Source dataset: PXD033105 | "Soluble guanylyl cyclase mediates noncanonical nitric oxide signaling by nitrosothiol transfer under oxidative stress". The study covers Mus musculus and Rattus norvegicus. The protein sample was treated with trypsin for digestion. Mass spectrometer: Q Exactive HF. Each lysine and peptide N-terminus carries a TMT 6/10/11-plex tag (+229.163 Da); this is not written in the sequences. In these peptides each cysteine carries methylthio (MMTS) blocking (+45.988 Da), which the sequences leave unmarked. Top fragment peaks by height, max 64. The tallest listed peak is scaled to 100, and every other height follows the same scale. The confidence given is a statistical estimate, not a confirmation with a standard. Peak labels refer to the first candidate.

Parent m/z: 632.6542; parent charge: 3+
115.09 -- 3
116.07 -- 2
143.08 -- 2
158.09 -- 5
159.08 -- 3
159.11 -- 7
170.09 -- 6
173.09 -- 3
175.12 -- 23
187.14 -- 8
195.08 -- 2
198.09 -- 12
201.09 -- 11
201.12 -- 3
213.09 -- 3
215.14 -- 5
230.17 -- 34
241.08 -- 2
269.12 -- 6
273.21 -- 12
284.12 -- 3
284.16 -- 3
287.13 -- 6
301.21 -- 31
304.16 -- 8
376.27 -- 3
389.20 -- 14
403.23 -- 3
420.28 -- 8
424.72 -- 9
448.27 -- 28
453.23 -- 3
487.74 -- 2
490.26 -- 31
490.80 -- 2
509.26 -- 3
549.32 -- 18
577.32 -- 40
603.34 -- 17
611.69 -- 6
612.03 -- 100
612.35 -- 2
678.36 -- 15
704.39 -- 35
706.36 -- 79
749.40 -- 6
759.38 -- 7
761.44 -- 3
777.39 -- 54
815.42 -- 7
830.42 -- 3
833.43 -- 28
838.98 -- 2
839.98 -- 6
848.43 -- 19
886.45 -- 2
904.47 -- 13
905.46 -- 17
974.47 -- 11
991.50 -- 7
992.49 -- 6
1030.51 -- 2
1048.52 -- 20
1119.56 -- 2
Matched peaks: 175.12 is y1 +R, 304.16 is y2 +E, 403.23 is y3 +V, 490.26 is y4 +S, 603.34 is y5 +L, 704.39 is y6 +T, 833.43 is y7 +E, 904.47 is y8 +A, 991.50 is y9 +S, 1048.52 is y10 +G, 1119.56 is y11 +A, 301.21 is b1 +A, 448.27 is b2 +F, 577.32 is b3 +E, 706.36 is b4 +E, 777.39 is b5 +A, 848.43 is b6 +A, 158.09 is y1-NH3, 287.13 is y2-NH3, 815.42 is y7-H2O, 886.45 is y8-H2O, 487.74 is y9-NH3++, 1030.51 is y10-H2O, 759.38 is b5-H2O, 830.42 is b6-H2O, 974.47 is b8-H2O, 273.21 is a1, 420.28 is a2, 549.32 is a3, 678.36 is a4, 749.40 is a5, 115.09 is int AA-CO, 143.08 is int AA, 159.08 is int SA, 173.09 is int EA-CO, 187.14 is int TL-CO, 201.09 is int EA, 201.12 is int LS, 215.14 is int TL, 230.17 is whole tag
Ranked matches:
1. AFEEAAGSAETLSVER	almost certain
Chemical formula: C78[13C]4H131N20[15N]O30
Calculated mass: 1894.9475 Da
Explained intensity: 73%
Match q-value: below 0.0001
Source protein: 1-phosphatidylinositol 4,5-bisphosphate phosphodiesterase delta-1 (Plcd1, P10688)
Location: 217-232
Taxon: Rattus norvegicus
Residues whose order the peaks leave open: none